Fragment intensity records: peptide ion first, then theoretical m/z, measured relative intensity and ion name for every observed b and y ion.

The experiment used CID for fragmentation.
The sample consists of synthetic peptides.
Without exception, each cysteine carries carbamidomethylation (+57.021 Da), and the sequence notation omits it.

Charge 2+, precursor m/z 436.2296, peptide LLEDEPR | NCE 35
175.119(4) [y1]
227.175(322) [b2]
272.172(85) [y2]
323.146(14) [y5++]
356.218(61) [b3]
379.688(29) [y6++]
401.214(32) [y3]
471.245(26) [b4]
516.241(150) [y4]
600.288(41) [b5]
645.284(1000) [y5]
697.340(1) [b6]
758.368(52) [y6]

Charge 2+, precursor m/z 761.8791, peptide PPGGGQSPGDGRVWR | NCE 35
252.134(13) [b3]
309.156(21) [b4]
361.198(58) [y2]
366.177(23) [b5]
423.222(24) [y7++]
460.267(94) [y3]
494.236(39) [b6]
515.265(52) [y9++]
532.249(51) [b12++]
579.294(17) [y10++]
581.268(94) [b7]
607.805(27) [y11++]
616.368(79) [y4]
636.316(30) [y12++]
664.826(648) [y13++]
673.389(1000) [y5]
674.823(347) [b14++]
678.321(22) [b8]
713.353(275) [y14++]
735.342(109) [b9]
788.416(20) [y6]
845.438(4) [y7]
850.369(997) [b10]
907.390(18) [b11]
942.490(34) [y8]
1029.522(18) [y9]
1063.492(22) [b12]
1157.581(1) [y10]
1162.560(11) [b13]
1214.603(14) [y11]
1271.624(3) [y12]
1328.645(13) [y13]
1348.639(70) [b14]

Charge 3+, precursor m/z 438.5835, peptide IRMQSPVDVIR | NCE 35
175.119(39) [y1]
194.139(9) [y3++]
201.120(18) [b3++]
251.653(67) [y4++]
265.149(31) [b4++]
270.192(39) [b2]
288.203(175) [y2]
301.187(18) [y5++]
308.665(277) [b5++]
349.713(909) [y6++]
357.192(372) [b6++]
387.271(188) [y3]
393.229(519) [y7++]
401.233(29) [b3]
406.726(488) [b7++]
457.259(20) [y8++]
464.239(228) [b8++]
502.298(1000) [y4]
513.774(120) [b9++]
522.779(53) [y9++]
529.292(112) [b4]
570.316(16) [b10++]
601.367(240) [y5]
616.324(485) [b5]
698.420(262) [y6]
713.376(6) [b6]
785.452(34) [y7]
812.445(28) [b7]
913.510(2) [y8]
927.472(10) [b8]
1026.540(2) [b9]

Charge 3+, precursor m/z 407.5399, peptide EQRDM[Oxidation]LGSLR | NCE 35
144.605(1) [y2++]
175.119(12) [y1]
188.121(4) [y3++]
207.608(15) [b3++]
216.632(50) [y4++]
258.108(4) [b2]
265.122(2) [b4++]
273.174(81) [y5++]
288.203(46) [y2]
338.640(10) [b5++]
346.692(26) [y6++]
375.235(196) [y3]
395.182(19) [b6++]
423.692(2) [b7++]
432.257(1000) [y4]
467.208(14) [b8++]
482.256(45) [y8++]
529.237(8) [b4]
545.341(226) [y5]
546.285(67) [y9++]
676.272(3) [b5]
692.376(3) [y6]
807.403(1) [y7]

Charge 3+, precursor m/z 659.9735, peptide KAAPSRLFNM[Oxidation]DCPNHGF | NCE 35
200.139(11) [b2]
223.108(11) [y2]
228.134(3) [b5++]
271.176(14) [b3]
286.135(3) [y5++]
360.167(50) [y3]
366.150(6) [y6++]
368.229(2) [b4]
436.261(12) [b8++]
455.261(5) [b5]
474.210(13) [y4]
493.283(14) [b9++]
497.181(12) [y8++]
554.203(37) [y9++]
566.800(28) [b10++]
571.262(186) [y5]
611.362(115) [b6]
624.314(290) [b11++]
627.737(79) [y10++]
684.279(5) [y11++]
704.329(51) [b12++]
724.446(9) [b7]
731.293(170) [y6]
752.855(11) [b13++]
805.846(31) [y13++]
809.877(178) [b14++]
846.320(107) [y7]
854.372(548) [y14++]
871.515(16) [b8]
878.406(59) [b15++]
889.891(572) [y15++]
925.409(1000) [y16++]
985.558(8) [b9]
993.355(7) [y8]
1107.398(14) [y9]
1132.593(2) [b10]
1247.620(4) [b11]
1254.467(2) [y10]
1367.551(2) [y11]
1407.651(1) [b12]
1707.737(1) [y14]